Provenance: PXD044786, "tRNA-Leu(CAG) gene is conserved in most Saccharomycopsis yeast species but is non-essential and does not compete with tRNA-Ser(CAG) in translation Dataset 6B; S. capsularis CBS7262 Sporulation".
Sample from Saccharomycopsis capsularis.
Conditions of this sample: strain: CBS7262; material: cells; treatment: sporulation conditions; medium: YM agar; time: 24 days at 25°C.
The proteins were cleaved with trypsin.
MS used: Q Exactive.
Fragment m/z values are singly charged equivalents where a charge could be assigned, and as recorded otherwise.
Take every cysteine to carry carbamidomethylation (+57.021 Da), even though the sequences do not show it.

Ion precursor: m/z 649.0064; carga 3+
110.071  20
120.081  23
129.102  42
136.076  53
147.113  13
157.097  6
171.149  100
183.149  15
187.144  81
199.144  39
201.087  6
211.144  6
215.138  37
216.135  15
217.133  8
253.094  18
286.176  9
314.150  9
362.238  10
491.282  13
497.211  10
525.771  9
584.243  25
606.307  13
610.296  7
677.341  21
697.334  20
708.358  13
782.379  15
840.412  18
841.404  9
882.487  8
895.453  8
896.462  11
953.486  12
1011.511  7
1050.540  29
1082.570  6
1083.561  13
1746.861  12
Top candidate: VVSPFHDIPLYADESKK (prob. 0.99)
PTMs: none; Elemental formula: C90H137N21O27; Explained intensity: 67%; Neutral mass: 1943.997 Da; Residues the ladder does not order: P4-F5, H6-D7, S15-K16
Fragment assignments: 110.071: H immonium; 120.081: F immonium; 129.102: y1-H2O; 136.076: Y immonium; 147.113: y1; 171.149: a2; 183.149: int IP-CO; 199.144: b2; 211.144: int IP; 253.094: int HD; 286.176: b3; 362.238: y3; 491.282: y4; 497.211: int PFHD; 525.771: y9++; 606.307: y5; 610.296: int PFHDI; 677.341: y6; 708.358: y12++; 782.379: b7; 840.412: y7; 895.453: b8; 953.486: y8; 1050.540: y9; 1746.861: y15